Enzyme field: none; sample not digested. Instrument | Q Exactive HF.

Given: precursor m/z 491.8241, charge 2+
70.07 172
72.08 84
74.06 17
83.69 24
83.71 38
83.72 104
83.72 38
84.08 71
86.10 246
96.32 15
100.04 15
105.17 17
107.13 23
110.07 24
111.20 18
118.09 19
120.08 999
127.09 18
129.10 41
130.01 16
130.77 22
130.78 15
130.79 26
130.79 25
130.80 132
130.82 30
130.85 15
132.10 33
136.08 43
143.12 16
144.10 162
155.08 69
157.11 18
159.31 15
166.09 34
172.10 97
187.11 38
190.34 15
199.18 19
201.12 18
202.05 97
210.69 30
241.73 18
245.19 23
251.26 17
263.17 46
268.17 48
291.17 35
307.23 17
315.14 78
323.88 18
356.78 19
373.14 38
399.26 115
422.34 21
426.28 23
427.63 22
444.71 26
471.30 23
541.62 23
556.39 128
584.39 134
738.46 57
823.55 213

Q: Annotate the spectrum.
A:
mz,ion
70.07,imm P
72.08,imm V
84.08,imm K-17
86.10,imm L/I
132.10,y(1)
245.19,y(2)
268.17,IPG internal
399.26,y(4)
426.28,b(8)^2+
471.30,b(4)
556.39,a(5)
584.39,b(5)
738.46,b(7)

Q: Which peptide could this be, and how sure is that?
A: RVKSIPGLL
Certainty: probable

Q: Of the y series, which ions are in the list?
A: y1, y2 and y4.

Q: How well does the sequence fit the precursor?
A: By calculation the m/z is 491.8240, which means an error of +0.1 ppm.

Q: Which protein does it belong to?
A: Dedicator of cytokinesis protein 8 (DOCK8, Q8NF50), residues 500 to 508.

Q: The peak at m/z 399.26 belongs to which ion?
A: m/z 399.26 is assigned as y(4), that is, the last 4 residues (PGLL), charge 1+.